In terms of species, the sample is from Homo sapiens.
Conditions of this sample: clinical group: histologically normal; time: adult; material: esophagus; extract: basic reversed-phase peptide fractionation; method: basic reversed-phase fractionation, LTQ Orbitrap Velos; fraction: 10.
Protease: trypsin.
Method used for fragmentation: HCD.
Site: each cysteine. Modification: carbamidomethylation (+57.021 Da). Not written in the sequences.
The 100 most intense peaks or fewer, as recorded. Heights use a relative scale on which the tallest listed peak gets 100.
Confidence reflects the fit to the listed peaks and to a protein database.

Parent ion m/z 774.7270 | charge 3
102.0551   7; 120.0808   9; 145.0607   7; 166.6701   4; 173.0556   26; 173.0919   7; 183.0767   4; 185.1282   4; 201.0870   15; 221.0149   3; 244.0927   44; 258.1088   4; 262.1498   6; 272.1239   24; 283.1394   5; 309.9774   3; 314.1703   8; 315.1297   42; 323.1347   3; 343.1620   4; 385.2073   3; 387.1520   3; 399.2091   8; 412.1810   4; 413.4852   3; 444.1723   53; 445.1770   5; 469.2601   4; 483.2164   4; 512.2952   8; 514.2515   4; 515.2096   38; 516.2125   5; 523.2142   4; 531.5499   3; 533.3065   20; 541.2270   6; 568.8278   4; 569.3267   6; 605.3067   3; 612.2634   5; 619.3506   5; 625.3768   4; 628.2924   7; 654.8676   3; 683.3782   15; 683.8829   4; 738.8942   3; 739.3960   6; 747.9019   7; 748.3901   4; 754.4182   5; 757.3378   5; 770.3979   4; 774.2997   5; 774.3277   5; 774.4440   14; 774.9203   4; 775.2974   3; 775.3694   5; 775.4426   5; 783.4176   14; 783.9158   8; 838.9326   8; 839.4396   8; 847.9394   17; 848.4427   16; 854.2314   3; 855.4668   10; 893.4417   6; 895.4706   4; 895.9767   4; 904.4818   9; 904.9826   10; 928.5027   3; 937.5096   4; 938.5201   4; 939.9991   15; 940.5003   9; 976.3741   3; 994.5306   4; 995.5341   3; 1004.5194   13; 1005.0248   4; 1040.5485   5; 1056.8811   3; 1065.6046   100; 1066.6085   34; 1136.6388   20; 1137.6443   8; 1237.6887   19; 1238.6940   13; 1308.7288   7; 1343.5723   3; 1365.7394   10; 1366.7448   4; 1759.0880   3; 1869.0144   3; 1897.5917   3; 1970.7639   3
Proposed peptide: [Carbamyl]-EAAEAIEAEGATAPLTELLHSR
Match probability: 99%
PTMs: carbamylation on the N-terminus
Bond coverage: 19 of 21
Source protein: Catenin beta-1 (CTNNB1, P35222)
Organism: Homo sapiens
Precursor neutral mass: 2321.159 Da
Residues whose order the peaks leave open: P14-L15, S21-R22
Fragment annotation: imm E 102.0551; a1 145.0607; b1 173.0556; internal AT 173.0919; internal AE-H2O 183.0767; internal AI 185.1282; internal AE 201.0870; b2 244.0927; internal AEG 258.1088; y2 262.1498; internal AAE 272.1239; internal EAI 314.1703; b3 315.1297; internal AAEA 343.1620; internal AEAI 385.2073; internal EAEG 387.1520; y3 399.2091; b4 444.1723; b4 isotope 445.1770; y4 512.2952; b5 515.2096; b5 isotope 516.2125; y9²⁺ 533.3065; y10²⁺ 568.8278; y11²⁺ 619.3506; y5 625.3768; b6 628.2924; y12²⁺ 654.8676; y13²⁺ 683.3782; y13²⁺ isotope 683.8829; y14-H2O²⁺ 738.8942; y14-H2O²⁺ isotope 739.3960; y14²⁺ 747.9019; y6 754.4182; b7 757.3378; y15²⁺ 783.4176; y15²⁺ isotope 783.9158; y16-H2O²⁺ 838.9326; y16-H2O²⁺ isotope 839.4396; y16²⁺ 847.9394; y16²⁺ isotope 848.4427; y7 855.4668; y17-H2O²⁺ 895.4706; y17-H2O²⁺ isotope 895.9767; y17²⁺ 904.4818; y17²⁺ isotope 904.9826; y18²⁺ 939.9991; y18²⁺ isotope 940.5003; y19²⁺ 1004.5194; y19²⁺ isotope 1005.0248; y9 1065.6046; y9 isotope 1066.6085; y10 1136.6388; y10 isotope 1137.6443; y11 1237.6887; y11 isotope 1238.6940; y12 1308.7288; y13 1365.7394; y13 isotope 1366.7448